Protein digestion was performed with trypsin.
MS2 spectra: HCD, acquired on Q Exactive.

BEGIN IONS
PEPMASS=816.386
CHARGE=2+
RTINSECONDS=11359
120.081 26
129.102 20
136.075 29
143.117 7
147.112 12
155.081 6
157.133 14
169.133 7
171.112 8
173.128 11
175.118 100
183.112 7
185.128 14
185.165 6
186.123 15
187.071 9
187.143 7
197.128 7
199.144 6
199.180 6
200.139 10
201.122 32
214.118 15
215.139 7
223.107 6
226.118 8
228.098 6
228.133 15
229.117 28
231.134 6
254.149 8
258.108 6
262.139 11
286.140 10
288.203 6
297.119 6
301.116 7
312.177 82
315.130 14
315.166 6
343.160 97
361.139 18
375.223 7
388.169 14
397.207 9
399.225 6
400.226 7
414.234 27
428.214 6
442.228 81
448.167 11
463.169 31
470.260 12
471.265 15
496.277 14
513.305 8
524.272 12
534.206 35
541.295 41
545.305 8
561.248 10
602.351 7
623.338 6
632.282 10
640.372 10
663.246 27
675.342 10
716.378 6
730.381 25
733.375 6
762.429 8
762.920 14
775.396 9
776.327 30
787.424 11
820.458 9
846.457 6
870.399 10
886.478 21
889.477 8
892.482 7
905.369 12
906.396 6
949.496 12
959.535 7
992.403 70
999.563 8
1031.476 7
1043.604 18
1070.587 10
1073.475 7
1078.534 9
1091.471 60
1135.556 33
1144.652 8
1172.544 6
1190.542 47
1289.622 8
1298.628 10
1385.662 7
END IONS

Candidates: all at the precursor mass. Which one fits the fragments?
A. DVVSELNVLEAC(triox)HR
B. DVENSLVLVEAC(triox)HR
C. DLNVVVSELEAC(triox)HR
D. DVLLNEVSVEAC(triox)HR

Answer: C (DLNVVVSELEAC(triox)HR). Ion types: b and y; matched: 6 for A, 5 for B, 15 for C and 5 for D.

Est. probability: 90%
Fragment assignments:
* 175.118 = y1
* 186.123 = int NV-CO
* 199.144 = int VV
* 200.139 = int LN-CO
* 201.122 = a2
* 214.118 = int NV
* 228.133 = int LN
* 229.117 = b2
* 312.177 = y2
* 315.166 = a3
* 343.160 = b3
* 414.234 = a4
* 442.228 = b4
* 463.169 = y3
* 524.272 = b5-NH3
* 534.206 = y4
* 541.295 = b5
* 623.338 = b6-NH3
* 663.246 = y5
* 776.327 = y6
* 905.369 = y7
* 992.403 = y8
* 1091.471 = y9
* 1190.542 = y10
* 1289.622 = y11